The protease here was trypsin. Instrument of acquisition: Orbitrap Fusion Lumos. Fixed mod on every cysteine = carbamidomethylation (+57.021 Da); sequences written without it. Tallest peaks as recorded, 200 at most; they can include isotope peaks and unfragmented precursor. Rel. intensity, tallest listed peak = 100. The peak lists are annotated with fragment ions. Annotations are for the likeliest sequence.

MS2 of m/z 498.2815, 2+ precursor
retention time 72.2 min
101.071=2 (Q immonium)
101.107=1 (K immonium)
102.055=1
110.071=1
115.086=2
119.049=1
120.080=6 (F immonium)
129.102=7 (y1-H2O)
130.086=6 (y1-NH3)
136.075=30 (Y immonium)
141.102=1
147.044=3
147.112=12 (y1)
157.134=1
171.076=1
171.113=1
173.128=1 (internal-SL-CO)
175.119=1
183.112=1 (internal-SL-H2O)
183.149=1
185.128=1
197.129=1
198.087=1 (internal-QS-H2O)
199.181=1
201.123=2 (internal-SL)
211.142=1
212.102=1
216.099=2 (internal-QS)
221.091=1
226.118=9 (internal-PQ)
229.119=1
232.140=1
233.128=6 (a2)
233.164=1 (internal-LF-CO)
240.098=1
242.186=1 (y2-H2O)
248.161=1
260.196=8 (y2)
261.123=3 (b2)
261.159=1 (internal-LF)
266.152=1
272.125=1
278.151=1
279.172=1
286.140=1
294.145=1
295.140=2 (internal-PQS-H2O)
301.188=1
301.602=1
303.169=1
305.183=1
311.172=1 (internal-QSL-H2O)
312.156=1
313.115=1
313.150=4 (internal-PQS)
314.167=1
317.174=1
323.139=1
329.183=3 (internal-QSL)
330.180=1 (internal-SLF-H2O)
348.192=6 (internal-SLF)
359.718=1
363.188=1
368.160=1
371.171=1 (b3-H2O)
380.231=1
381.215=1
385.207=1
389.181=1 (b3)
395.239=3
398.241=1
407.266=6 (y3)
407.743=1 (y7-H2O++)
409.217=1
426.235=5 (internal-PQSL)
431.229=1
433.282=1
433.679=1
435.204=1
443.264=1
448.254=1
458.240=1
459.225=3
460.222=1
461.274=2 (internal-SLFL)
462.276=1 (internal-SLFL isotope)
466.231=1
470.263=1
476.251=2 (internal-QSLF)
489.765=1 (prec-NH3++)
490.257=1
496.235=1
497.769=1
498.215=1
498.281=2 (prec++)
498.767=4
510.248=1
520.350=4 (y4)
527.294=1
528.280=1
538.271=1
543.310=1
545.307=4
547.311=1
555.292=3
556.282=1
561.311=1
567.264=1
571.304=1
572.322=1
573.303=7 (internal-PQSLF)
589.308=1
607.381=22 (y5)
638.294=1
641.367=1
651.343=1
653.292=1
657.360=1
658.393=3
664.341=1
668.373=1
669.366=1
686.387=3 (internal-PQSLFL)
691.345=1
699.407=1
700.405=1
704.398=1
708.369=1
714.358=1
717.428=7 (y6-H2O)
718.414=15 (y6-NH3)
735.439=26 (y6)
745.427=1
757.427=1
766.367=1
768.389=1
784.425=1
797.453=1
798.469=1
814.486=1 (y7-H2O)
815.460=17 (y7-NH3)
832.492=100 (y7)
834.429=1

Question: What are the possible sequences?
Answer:
1. YPQSLFLK: near certain

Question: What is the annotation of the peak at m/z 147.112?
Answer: m/z 147.112 is labelled y1, which refers to the last residue (K), charge 1+.

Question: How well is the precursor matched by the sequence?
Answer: Theoretical m/z = 498.2817, thus error = -0.3 ppm.